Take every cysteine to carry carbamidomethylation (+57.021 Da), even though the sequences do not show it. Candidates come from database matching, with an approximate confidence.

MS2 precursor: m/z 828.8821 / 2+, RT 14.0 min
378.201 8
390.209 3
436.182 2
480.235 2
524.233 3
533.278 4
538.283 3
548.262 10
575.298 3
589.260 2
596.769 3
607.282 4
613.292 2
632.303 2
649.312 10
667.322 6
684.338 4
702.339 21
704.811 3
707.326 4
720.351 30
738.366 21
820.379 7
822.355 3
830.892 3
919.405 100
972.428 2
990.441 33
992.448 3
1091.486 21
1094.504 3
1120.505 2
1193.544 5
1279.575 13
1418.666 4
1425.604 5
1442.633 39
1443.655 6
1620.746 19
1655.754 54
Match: TIYSTTAPDTSESQR, 0.99
Precursor error: -8.6 ppm; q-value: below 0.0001; Protein match: Rho-GTPase-activating protein 8 (PDIGIT_LOCUS14780, A0A9W4USM2); Taxon: Periconia digitata; Precursor neutral mass: 1655.750 Da
Labelled peaks:
378.201 8 b3
390.209 3 y3
436.182 2 unknown
480.235 2 unknown
524.233 3 unknown
533.278 4 unknown
538.283 3 unknown
548.262 10 b5-H2O
575.298 3 unknown
589.260 2 y5-NH3
596.769 3 y11++
607.282 4 unknown
613.292 2 unknown
632.303 2 unknown
649.312 10 b6-H2O
667.322 6 b6
684.338 4 unknown
702.339 21 unknown
704.811 3 unknown
707.326 4 y6
720.351 30 b7-H2O
738.366 21 b7
820.379 7 precursor-NH3++
822.355 3 y7
830.892 3 unknown
919.405 100 y8
972.428 2 y9-H2O
990.441 33 y9
992.448 3 unknown
1091.486 21 y10
1094.504 3 unknown
1120.505 2 b11-H2O
1193.544 5 unknown
1279.575 13 y12
1418.666 4 unknown
1425.604 5 y13-NH3
1442.633 39 y13
1443.655 6 unknown
1620.746 19 unknown
1655.754 54 unknown

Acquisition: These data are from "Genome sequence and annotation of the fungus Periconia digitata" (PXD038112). Origin (species): Periconia digitata. Recorded for this sample: strain: Y3 (CNCM I-4278); material: mycelium. Protease used: trypsin. Tandem mass spectra were obtained on timsTOF Pro.